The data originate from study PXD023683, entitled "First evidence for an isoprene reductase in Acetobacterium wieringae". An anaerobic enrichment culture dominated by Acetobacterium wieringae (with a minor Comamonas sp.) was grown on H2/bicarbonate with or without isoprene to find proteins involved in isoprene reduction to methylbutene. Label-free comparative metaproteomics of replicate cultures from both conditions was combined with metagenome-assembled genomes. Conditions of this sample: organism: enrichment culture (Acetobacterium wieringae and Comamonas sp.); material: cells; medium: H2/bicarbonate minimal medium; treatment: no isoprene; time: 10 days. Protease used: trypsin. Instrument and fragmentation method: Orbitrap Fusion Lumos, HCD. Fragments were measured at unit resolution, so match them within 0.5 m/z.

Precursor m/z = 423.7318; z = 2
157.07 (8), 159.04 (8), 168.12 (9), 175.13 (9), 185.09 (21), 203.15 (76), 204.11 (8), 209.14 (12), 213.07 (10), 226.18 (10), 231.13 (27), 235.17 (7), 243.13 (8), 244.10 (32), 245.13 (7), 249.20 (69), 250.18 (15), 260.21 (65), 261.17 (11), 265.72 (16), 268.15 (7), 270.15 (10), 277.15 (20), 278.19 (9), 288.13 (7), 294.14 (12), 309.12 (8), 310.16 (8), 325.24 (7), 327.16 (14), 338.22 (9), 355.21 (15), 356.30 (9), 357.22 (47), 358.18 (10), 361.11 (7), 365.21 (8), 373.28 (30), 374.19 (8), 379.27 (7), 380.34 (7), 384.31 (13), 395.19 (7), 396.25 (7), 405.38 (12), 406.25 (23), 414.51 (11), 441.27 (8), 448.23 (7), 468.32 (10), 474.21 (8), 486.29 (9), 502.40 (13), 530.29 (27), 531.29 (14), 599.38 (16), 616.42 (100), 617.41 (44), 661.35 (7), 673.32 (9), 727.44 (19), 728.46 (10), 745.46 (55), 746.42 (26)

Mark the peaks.
260.21: y2 +LK; 373.28: y3 +L; 502.40: y4 +E; 616.42: y5 +N; 745.46: y6 +E; 231.13: b2 +TE; 474.21: b4 +NE; 599.38: y5-NH3; 727.44: y6-H2O; 213.07: b2-H2O; 327.16: b3-H2O; 203.15: a2; 374.19: y3 M+1; 617.41: y5 M+1; 746.42: y6 M+1

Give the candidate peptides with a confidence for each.
TENELLK (strong, 85%)

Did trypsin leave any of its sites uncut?
It has none.

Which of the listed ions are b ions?
b2 and b4.

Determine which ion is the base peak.
m/z 616.42 represents y5, namely the last 5 residues (NELLK), charge 1+.

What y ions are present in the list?
y2, y3, y4, y5 and y6.